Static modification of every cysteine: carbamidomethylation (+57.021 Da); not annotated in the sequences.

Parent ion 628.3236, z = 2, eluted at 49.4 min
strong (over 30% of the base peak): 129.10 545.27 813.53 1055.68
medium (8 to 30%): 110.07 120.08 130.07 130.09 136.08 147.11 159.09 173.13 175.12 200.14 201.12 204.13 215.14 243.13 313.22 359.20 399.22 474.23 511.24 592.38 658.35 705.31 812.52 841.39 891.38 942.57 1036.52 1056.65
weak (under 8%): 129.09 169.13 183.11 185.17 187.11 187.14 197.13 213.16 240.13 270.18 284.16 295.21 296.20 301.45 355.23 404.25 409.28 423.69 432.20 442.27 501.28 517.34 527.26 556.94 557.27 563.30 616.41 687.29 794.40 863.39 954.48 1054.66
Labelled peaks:
y1	147.11
y5	563.30
y7	841.39
y8	954.48
b2	201.12
y1-18	129.10
y1-17	130.09
b2-18	183.11
b3-18	284.16
a2	173.13
Imm-Y	136.08
Best match: SLTIYDVTSEK (0.85); alternatively something unlisted (0.15)
Molecular formula: C55H90N12O21
Calculated monoisotopic mass: 1254.6343 Da
Precursor error: -1.4 ppm
Bonds covered: 5 of 10
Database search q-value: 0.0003
Neutral mass: 1254.633 Da
Cleavage: one end was not made by the enzyme
Stretches of unproven order: S1-L2, Y5-D6, V7-E10

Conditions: Derived from Danio rerio. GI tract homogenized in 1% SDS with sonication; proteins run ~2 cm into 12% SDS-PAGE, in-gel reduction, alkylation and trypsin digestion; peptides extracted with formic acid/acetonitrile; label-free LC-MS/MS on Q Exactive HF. Digestion: trypsin. The instrument in this experiment was Q Exactive HF; ions were fragmented by HCD.